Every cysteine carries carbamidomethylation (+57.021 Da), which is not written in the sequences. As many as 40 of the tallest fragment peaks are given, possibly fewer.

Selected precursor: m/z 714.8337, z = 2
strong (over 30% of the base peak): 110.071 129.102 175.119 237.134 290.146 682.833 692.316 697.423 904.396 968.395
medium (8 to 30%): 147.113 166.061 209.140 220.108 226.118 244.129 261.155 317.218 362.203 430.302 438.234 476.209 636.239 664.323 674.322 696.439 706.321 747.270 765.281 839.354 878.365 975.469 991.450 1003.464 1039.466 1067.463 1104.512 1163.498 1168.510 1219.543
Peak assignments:
147.11 y1 +K
261.16 y2 +N
362.20 y3 +T
692.32 b5
839.35 b6 +M(+15.99)
968.40 b7 +E
1067.46 b8 +V
1168.51 b9 +T
129.10 y1-H2O
244.13 y2-NH3
904.40 b7-CH4SO
1003.46 b8-CH4SO
1104.51 b9-CH4SO
664.32 a5
1039.47 a8
682.83 precursor-CH4SO^2
706.32 precursor-NH3^2
Top hit: RCEFVM(+15.99)EVTNK
ID confidence: 0.99
Modified residues: oxidation on M6
Calculated mass: 1427.6537 Da
Backbone bonds with an ion: 6 of 10
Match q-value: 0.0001
Source protein: UTP--glucose-1-phosphate uridylyltransferase (UGP2, Q16851)
Position in protein: 275-285
Organism: Homo sapiens
Precursor neutral mass: 1427.653 Da
Order not fixed by the main ion series: R1-V5

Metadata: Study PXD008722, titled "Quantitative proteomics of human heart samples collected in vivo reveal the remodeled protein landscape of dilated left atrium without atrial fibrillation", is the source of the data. Sample organism: Homo sapiens. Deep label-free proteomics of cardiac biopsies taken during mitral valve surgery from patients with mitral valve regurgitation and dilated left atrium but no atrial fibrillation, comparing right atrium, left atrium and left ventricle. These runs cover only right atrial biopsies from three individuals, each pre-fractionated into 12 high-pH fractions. Sample details: material: right atrium biopsy; clinical group: mitral valve regurgitation; fraction: 10. Digested with trypsin. Instrument: Q Exactive (fragmentation by HCD).